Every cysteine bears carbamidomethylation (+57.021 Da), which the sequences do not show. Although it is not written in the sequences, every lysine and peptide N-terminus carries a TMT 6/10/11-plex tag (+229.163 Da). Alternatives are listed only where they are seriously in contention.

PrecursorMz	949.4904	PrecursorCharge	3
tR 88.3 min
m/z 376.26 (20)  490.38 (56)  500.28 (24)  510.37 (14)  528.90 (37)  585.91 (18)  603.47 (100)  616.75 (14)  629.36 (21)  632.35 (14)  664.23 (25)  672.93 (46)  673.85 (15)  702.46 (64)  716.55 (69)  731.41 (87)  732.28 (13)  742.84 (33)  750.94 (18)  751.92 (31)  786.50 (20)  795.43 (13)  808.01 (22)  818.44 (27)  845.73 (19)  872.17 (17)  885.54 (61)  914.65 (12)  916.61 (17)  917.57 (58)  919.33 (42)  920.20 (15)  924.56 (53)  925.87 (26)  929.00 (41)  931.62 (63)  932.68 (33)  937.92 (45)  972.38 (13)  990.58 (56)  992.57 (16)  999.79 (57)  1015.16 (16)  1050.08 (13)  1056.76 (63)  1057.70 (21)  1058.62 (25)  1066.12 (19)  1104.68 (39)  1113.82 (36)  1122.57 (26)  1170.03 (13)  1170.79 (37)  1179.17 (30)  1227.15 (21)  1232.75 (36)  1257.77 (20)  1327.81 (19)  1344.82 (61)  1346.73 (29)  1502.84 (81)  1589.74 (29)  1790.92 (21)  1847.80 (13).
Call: EDGTVSTANQNGVSSNGPGEILNK, firm
Chemical formula: C112[13C]8H198N32[15N]2O45
Share of listed intensity explained: 75%
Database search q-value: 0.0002
From protein: Mesoderm induction early response protein 1 (MIER1, Q8N108)
Residues: 393-416
Organism: Homo sapiens
Residues whose order the peaks leave open: E1-T4, T7-A8, P18-G19
Peak assignments: 376.26 -> y1, 490.38 -> y2, 528.90 -> y8(2+), 585.91 -> y9(2+), 603.47 -> y3, 629.36 -> y10(2+), 632.35 -> b4, 672.93 -> y11(2+), 702.46 -> b12(2+), 716.55 -> y4, 731.41 -> b5, 732.28 -> b5 M+1, 750.94 -> y13(2+), 751.92 -> b13(2+), 786.50 -> b14-H2O(2+), 795.43 -> b14(2+), 808.01 -> y14(2+), 818.44 -> b6, 845.73 -> y5, 872.17 -> y15(2+), 924.56 -> b17(2+), 929.00 -> y16(2+), 990.58 -> b8, 992.57 -> b19-H2O(2+), 999.79 -> y7, 1015.16 -> y18(2+), 1056.76 -> y8, 1057.70 -> y8 M+1, 1058.62 -> y19(2+), 1066.12 -> b20(2+), 1104.68 -> b9, 1113.82 -> b21-H2O(2+), 1122.57 -> b21(2+), 1170.79 -> y9, 1179.17 -> b22(2+), 1227.15 -> b23-H2O(2+), 1232.75 -> b10, 1257.77 -> y10, 1327.81 -> y11-NH3, 1344.82 -> y11, 1346.73 -> b11, 1502.84 -> b13, 1589.74 -> b14, 1790.92 -> b16, 1847.80 -> b17

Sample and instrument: Species: Homo sapiens. Experimental condition: run type: fraction series; strain: Jurkat; material: cells; health: T-cell acute lymphoblastic leukemia cell line; time: 4 hours; tmt channels: vehicle (DMSO) x3, ALV1 1 µM, ALV2 1 µM; fraction: 15. Digest: trypsin. Instrument: Orbitrap Fusion Lumos (fragmentation by CID). Expect fragment mass errors of up to 0.5 m/z.